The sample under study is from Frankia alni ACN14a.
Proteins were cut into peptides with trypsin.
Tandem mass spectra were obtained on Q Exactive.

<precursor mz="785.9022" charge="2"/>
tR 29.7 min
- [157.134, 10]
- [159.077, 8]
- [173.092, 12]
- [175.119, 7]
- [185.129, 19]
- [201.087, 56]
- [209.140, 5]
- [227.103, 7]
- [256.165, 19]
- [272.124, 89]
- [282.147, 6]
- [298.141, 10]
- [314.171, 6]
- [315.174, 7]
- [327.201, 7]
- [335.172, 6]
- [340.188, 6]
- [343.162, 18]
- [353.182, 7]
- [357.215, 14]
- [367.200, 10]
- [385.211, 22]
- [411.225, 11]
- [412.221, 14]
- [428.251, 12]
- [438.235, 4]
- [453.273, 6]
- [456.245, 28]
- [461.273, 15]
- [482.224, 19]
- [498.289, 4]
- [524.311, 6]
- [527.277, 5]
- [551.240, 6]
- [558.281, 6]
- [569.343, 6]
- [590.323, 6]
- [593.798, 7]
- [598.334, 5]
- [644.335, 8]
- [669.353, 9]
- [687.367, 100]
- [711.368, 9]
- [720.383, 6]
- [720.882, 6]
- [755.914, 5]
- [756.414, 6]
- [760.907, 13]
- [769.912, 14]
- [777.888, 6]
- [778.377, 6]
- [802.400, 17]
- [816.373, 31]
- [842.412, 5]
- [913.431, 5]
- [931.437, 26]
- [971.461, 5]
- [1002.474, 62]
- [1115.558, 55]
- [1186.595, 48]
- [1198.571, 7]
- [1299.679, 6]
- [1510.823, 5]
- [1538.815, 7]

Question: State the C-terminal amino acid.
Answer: K, lysine.

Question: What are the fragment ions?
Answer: 461.273: y4, 687.367: y6, 802.400: y7, 931.437: y8, 1002.474: y9, 1115.558: y10, 558.281: y10++, 1186.595: y11, 593.798: y11++, 1299.679: y12, 201.087: b2, 272.124: b3, 385.211: b4, 456.245: b5, 669.353: y6-H2O, 913.431: y8-H2O, 367.200: b4-H2O, 438.235: b5-H2O, 173.092: a2, 357.215: a4, 428.251: a5, 157.134: int. AL-CO, 185.129: int. AL, 227.103: int. PE, 256.165: int. ALA, 314.171: int. EAL, 412.221: int. PEGK

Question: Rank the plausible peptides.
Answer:
- AEALALAEDPEGKEK | almost certain, 99%

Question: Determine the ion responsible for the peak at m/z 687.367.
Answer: The signal at m/z 687.367 is annotated y6: the last 6 residues (PEGKEK), charge 1+.

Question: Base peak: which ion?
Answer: mz=687.367; ion=y6; description=the last 6 residues (PEGKEK), charge 1+

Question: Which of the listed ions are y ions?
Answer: y4, y6, y7, y8, y9, y10, y11 and y12.